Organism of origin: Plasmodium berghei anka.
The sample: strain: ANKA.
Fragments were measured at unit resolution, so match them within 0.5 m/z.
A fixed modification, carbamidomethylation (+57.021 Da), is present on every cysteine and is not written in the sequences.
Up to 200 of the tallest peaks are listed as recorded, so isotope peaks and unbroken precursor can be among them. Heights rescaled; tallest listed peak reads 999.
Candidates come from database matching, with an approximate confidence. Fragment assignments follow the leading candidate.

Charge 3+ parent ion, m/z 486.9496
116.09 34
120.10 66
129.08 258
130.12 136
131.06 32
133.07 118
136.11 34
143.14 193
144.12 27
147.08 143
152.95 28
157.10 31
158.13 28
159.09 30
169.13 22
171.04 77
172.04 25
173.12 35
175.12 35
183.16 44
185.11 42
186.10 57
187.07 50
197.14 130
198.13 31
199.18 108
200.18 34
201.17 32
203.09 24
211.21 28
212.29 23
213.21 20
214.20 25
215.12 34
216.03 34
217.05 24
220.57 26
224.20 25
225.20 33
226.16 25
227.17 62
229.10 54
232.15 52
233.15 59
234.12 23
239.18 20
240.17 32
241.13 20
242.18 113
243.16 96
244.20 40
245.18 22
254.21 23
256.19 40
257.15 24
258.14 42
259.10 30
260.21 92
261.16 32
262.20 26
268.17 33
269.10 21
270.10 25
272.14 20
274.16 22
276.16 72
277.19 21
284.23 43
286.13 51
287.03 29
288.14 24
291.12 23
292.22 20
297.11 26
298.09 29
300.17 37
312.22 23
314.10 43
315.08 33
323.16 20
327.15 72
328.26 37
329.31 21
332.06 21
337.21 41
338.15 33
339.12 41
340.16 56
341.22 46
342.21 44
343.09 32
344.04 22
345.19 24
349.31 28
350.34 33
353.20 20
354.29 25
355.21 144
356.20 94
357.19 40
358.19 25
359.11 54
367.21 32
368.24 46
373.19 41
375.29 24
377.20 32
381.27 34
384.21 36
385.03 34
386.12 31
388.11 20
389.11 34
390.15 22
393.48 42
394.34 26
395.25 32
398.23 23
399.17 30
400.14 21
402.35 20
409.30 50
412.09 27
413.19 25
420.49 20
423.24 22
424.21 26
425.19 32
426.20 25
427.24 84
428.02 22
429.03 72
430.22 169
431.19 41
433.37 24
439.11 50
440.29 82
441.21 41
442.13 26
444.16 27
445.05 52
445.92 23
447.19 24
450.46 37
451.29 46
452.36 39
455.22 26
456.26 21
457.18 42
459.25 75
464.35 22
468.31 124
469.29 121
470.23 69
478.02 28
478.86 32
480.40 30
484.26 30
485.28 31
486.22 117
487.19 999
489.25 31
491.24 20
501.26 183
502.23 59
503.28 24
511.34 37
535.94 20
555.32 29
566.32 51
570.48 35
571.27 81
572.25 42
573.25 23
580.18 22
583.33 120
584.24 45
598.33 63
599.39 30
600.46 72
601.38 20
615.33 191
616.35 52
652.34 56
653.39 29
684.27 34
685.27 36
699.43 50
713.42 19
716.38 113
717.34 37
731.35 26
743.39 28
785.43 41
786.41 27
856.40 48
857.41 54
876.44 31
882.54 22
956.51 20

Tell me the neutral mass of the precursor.
It comes to 1457.827 Da, via (m/z − 1.00728) × 3.

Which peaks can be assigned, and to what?
129.08 is y_1-H2O; 615.33 is y_6; 501.26 is y_5; 430.22 is y_4; 355.21 is b_3; 147.08 is y_1; 468.31 is b_4; 583.33 is b_5; 716.38 is y_7; 242.18 is b_2; 260.21 is y_2; 502.23 is y_5+i; 616.35 is y_6+i; 584.24 is b_5+i; 431.19 is y_4+i; 373.19 is y_3; 717.34 is y_7+i; 876.44 is y_8; 743.39 is b_6

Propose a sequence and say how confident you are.
KILIDCTNAGLIK - 99%